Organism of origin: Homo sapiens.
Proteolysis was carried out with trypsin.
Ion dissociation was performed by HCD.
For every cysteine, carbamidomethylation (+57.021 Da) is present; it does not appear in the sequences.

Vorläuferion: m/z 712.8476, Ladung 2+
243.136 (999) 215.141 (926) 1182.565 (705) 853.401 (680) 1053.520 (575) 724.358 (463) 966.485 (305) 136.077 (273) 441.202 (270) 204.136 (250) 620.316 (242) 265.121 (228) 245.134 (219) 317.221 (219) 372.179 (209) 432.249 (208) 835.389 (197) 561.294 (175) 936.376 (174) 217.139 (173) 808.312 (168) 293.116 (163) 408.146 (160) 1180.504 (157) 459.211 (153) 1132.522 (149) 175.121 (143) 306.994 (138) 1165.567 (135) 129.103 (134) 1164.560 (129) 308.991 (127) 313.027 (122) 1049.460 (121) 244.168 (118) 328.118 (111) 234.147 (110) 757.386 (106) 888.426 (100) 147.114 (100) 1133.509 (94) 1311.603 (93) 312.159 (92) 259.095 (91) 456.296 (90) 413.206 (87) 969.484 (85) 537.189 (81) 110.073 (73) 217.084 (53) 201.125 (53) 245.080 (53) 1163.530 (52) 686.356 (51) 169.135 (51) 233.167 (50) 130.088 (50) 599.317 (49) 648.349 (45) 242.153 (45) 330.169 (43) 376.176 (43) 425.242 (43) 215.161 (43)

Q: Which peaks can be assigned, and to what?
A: y1 at 147.11, y2 at 204.14, y3 at 317.22, y4 at 432.25, y5 at 561.29, y6 at 724.36, y7 at 853.40, y8 at 966.49, y9 at 1053.52, y10 at 1182.57, y11 at 1311.60, b2 at 243.14, b3 at 372.18, b4 at 459.21, y1-H2O at 129.10, y1-NH3 at 130.09, y7-H2O at 835.39, y10-H2O at 1164.56, b4-H2O at 441.20, a2 at 215.14, internal SI at 201.13, internal ES at 217.08, internal ED at 245.08, internal Q[Deamidated]E at 259.10, internal EY-CO at 265.12, internal EY at 293.12, internal ESI-H2O at 312.16, internal ESI at 330.17, internal YED at 408.15, internal EYED at 537.19, immonium Y at 136.08, y10-H2O isotope at 1165.57

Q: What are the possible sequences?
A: LQ[Deamidated]ESIEYEDLGK
Match confidence: confident, 99%
Not ruled out: none close

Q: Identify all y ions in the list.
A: y1, y2, y3, y4, y5, y6, y7, y8, y9, y10 and y11.

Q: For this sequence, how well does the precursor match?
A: Calculated m/z 712.8432 implies an error of +6.2 ppm.

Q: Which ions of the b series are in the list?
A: b2, b3 and b4.